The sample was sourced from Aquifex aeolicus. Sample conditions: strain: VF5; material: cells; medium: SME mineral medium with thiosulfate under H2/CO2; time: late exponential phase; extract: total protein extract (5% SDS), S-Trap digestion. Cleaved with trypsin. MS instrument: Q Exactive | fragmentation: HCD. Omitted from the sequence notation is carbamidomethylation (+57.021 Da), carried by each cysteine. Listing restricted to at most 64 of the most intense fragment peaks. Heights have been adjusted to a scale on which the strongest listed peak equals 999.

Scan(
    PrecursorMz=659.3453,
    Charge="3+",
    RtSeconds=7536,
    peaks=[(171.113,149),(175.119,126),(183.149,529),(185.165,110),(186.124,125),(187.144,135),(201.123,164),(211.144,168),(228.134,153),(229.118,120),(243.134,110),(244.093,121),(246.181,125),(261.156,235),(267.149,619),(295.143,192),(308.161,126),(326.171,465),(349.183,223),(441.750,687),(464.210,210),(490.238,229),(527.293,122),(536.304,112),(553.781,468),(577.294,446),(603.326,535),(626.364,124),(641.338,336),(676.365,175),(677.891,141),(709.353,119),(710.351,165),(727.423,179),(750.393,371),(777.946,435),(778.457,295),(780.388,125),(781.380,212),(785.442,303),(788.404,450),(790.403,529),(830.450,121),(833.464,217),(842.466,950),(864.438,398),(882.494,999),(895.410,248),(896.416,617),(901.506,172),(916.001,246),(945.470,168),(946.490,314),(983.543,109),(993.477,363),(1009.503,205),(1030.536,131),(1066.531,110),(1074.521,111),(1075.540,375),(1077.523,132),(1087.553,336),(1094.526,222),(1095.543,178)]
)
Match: REIQNFLEGVNVIDSSR
Posterior probability: 0.99
Intensity explained: 22%
Interpreted peaks: [(790.403, "y7"), (788.404, "b6"), (577.294, "y5"), (1075.540, "y10"), (641.338, "b5"), (1087.553, "b9"), (946.490, "y9"), (349.183, "y3"), (464.210, "y4"), (676.365, "y6"), (1030.536, "b8"), (175.119, "y1"), (780.388, "y14-H2O^2"), (527.293, "b4")]